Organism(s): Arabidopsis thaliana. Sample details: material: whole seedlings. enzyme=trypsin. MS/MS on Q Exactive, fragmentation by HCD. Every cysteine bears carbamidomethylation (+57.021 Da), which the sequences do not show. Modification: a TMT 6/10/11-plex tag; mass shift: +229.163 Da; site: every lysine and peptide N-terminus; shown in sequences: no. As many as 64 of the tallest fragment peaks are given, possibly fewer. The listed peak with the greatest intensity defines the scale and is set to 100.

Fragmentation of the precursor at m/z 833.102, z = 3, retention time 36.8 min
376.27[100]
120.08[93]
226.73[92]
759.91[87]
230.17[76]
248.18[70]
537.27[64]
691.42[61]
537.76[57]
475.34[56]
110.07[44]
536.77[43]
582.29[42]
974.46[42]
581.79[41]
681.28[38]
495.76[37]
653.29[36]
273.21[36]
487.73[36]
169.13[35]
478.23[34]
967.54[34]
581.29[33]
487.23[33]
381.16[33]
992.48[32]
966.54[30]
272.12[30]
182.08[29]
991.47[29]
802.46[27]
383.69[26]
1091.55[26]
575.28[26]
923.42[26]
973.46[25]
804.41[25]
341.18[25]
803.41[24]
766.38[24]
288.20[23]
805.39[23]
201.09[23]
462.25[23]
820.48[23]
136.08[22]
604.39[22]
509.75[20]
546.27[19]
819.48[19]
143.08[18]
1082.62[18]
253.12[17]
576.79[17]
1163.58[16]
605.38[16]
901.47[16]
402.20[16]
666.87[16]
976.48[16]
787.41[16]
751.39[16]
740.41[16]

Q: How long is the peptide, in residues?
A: It contains 19 residues.

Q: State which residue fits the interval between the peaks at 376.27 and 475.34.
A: The distance between the peaks is 99.07, which fits the residue mass of valine (V), 99.07.

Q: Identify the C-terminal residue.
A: Lysine, symbol K.

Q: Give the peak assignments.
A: y1 +K (376.27), y2 +V (475.34), y3 +E (604.39), y4 +S (691.42), y6 +FQ (966.54), b3 +ANC (575.28), b7 (991.47), y5-NH3 (802.46), b7-H2O (973.46), a1 (273.21), internal AAE (272.12), imm F (120.08), intact tag (230.17), y3+i (605.38), y6+i (967.54), b7+i (992.48)

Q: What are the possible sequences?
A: ANCIDSTVAAEAVFQSEVK
Assignment confidence: 0.99